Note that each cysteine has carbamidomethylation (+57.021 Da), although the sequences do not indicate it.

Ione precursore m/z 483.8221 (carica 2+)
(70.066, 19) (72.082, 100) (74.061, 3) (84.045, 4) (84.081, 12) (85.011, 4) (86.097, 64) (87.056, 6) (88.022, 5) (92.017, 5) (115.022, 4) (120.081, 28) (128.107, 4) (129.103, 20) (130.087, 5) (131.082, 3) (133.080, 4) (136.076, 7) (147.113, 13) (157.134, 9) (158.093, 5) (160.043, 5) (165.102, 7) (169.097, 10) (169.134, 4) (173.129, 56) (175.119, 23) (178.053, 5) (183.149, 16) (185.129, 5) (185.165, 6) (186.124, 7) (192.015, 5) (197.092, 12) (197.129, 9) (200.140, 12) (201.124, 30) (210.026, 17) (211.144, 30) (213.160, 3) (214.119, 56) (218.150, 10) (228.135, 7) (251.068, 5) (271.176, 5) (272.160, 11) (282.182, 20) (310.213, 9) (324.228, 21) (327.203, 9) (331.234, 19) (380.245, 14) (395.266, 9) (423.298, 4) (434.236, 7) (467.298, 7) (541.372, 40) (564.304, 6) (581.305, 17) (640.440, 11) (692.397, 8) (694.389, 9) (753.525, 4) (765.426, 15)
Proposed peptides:
1. VNIVPIIAK	unlikely
2. VNIVPLIAK	unlikely
3. VNIVPILAK	unlikely
Annotation (top candidate): 70.066: immonium P, 72.082: immonium V, 84.081: immonium K-NH3, 86.097: immonium L/I, 87.056: immonium N, 129.103: y1-H2O, 130.087: y1-NH3, 147.113: y1, 157.134: int IA-CO, 169.134: int VP-CO, 183.149: int PI-CO, 185.129: int IA, 185.165: int IV-CO, 186.124: a2, 197.092: b2-NH3, 197.129: int VP, 200.140: y2-H2O, 201.124: y2-NH3, 211.144: int PI, 213.160: int IV, 214.119: b2, 218.150: y2, 228.135: int NI, 310.213: int IVP, 324.228: int PII, 327.203: b3, 331.234: y3, 395.266: int PIIA, 423.298: int IVPI, 541.372: y5, 640.440: y6, 753.525: y7

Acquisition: The study asks how coral proteomes relate to susceptibility to thermal bleaching. Colonies of Montipora capitata were split in half; one half was heated to 30°C to induce bleaching while the other stayed at ambient 25°C, and samples were taken before bleaching and at time points through recovery. Experimental condition: organism: Montipora capitata; material: coral tissue and skeletal matrix. The proteins had been digested by trypsin. Instrument used: Q Exactive. Fragmentation used: HCD.